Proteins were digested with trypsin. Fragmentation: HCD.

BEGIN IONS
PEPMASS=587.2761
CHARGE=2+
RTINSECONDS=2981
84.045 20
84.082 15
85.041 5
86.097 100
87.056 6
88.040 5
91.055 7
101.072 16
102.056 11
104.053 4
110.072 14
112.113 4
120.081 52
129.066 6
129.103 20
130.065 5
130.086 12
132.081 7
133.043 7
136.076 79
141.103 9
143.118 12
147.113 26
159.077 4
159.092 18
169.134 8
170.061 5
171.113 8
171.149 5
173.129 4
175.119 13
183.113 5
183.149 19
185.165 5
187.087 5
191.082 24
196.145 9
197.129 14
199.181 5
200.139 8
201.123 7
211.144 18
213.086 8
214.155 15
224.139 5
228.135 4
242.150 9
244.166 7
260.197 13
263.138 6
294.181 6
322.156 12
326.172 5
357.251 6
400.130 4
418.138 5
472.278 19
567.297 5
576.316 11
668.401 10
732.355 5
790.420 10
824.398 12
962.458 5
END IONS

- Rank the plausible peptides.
  YWEQC(cam)IFK
Reliability: 0.98
Not ruled out: -

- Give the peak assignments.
  86.097 imm L/I; 136.076 imm Y; 120.081 imm F; 147.113 y1; 84.045 imm E-18; 129.103 y1-18; 159.092 imm W; 101.072 imm Q; 84.082 imm K-17; 322.156 a2; 130.086 y1-17; 824.398 y6; 102.056 imm E; 133.043 imm C(cam); 294.181 y2; 418.138 internal EQC(cam); 567.297 y4; 400.130 internal EQC(cam)-18

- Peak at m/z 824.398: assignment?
  For m/z 824.398, the assignment is y6: the last 6 residues (EQCIFK), charge 1+.

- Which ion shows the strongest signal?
  The ion imm L/I gives the peak at m/z 86.097; it corresponds to the immonium ion of leucine or isoleucine.

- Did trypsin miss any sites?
  None.